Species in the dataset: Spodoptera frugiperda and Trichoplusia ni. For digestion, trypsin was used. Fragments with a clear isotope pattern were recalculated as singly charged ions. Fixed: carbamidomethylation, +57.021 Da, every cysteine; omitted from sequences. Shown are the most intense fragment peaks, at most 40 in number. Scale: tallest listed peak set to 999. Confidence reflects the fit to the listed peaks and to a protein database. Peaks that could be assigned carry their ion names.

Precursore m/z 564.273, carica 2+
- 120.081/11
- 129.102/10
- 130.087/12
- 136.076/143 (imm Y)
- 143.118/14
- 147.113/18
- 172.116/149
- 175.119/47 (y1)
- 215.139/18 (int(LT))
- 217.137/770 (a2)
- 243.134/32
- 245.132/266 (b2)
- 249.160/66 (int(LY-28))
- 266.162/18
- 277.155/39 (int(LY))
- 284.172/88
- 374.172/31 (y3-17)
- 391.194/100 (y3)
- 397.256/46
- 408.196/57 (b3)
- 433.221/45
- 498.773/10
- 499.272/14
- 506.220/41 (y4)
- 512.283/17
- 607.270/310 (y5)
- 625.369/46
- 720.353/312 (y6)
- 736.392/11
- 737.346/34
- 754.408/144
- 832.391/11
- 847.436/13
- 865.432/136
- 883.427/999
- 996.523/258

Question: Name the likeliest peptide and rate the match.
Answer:
- MLYLTDSER [0.99]

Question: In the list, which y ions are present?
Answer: y1, y3, y4, y5 and y6.

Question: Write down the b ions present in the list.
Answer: b2 and b3.